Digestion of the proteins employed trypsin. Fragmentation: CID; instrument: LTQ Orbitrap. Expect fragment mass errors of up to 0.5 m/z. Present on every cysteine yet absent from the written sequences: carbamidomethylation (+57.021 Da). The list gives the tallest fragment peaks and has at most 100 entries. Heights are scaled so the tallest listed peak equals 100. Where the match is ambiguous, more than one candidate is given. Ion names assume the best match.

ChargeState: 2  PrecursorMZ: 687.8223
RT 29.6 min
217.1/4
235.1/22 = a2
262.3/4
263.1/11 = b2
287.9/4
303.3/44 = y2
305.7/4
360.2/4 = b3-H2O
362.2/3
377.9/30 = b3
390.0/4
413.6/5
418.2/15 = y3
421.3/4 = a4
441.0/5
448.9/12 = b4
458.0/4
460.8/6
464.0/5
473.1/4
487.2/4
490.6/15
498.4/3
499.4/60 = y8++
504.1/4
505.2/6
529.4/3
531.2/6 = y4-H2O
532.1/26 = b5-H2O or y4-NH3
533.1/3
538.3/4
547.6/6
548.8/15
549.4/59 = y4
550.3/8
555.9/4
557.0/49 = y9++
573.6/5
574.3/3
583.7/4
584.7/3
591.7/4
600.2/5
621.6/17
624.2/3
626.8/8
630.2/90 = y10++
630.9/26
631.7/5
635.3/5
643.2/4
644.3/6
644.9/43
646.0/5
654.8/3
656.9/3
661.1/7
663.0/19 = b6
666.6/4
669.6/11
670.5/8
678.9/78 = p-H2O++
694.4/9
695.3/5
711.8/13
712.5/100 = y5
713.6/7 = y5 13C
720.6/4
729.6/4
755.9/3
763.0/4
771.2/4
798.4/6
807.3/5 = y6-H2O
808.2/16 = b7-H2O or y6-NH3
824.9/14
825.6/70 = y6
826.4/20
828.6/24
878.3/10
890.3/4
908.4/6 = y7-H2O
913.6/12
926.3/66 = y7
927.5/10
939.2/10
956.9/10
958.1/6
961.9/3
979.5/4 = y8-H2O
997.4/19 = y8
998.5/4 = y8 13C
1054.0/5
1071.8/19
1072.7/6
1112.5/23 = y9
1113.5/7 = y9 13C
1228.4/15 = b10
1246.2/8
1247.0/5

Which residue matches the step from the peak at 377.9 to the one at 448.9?
The difference is 71.0, which corresponds to alanine (A), residue mass 71.0.

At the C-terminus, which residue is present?
Lysine, symbol K.

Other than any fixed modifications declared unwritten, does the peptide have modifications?
None.

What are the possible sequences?
DFDATLYMDRK - 0.99

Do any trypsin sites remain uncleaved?
Missed sites: 1, after R10.